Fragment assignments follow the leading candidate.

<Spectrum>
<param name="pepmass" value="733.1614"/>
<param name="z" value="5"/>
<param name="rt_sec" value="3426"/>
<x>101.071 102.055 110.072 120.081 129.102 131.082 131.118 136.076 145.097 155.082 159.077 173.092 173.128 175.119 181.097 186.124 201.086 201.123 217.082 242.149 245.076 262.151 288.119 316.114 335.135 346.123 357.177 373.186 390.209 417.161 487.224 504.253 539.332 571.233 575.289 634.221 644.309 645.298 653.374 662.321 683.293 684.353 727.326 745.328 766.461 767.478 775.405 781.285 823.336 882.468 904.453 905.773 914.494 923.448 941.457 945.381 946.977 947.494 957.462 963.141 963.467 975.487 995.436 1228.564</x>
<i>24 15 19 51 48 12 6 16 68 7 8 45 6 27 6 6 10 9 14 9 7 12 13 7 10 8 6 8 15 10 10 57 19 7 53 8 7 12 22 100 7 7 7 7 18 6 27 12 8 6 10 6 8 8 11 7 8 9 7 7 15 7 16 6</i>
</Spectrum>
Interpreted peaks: imm(Q) at 101.07, imm(E) at 102.06, imm(H) at 110.07, imm(F) at 120.08, internal-SA-28 at 131.08, imm(Y) at 136.08, a2 at 145.10, b2-18 at 155.08, internal-SA at 159.08, b2 at 173.09, internal-LS-28 at 173.13, y1 at 175.12, internal-GK at 186.12, internal-EA at 201.09, internal-LS at 201.12, internal-TD at 217.08, internal-LQ at 242.15, internal-DE at 245.08, y2 at 262.15, internal-ATD at 288.12, internal-DEA at 316.11, internal-TDE at 346.12, y3-17 at 373.19, y3 at 390.21, internal-ATDE at 417.16, y4-17 at 487.22, y4 at 504.25, b6-18 at 571.23, y5 at 575.29, y6-18 at 644.31, y6-17 at 645.30, y6 at 662.32, y7 at 775.41, y8 at 904.45, b26(3+) at 963.14, y9 at 975.49, b9 at 995.44
Candidates, best first: {"TATDEAYKDPSNLQGKVQKHQAFEAELSANQSR": 0.90}
Mods: none; Chemical formula: C155H245N47O56; Monoisotopic mass: 3660.7768 Da; Precursor error: -1.7 ppm; Share of listed intensity explained: 72%; Species: Homo sapiens; Precursor neutral mass: 3660.771 Da; Stretches of unproven order: T1-A2, T3-D9, P10-E24

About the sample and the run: The specimen is from Homo sapiens. Conditions of this sample: material: peripheral blood mononuclear cells; treatment: inflammatory stimulation; extract: nuclear proteins; method: Q Exactive LC-MS/MS. Proteins were proteolysed with trypsin. Fragmentation technique: HCD.